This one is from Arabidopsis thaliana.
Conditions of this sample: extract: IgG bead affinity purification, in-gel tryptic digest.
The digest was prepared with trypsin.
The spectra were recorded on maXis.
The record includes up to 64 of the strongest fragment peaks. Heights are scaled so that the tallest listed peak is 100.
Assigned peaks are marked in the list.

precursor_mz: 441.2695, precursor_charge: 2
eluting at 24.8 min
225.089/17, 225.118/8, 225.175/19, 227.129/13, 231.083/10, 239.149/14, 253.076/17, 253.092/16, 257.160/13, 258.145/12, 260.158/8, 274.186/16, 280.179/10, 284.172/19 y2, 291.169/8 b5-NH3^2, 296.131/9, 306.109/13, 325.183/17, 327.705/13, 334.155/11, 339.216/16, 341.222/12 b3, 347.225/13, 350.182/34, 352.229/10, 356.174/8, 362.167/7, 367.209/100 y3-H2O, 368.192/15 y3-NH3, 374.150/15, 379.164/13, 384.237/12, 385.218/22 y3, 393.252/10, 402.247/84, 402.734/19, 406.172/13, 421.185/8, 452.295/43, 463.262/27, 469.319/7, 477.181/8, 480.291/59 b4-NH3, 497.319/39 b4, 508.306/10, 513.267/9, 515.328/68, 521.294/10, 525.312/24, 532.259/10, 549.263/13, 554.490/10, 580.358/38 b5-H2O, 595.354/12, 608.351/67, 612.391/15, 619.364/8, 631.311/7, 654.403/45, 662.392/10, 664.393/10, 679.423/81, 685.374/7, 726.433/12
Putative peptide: QLVRTHK
Estimated confidence: likely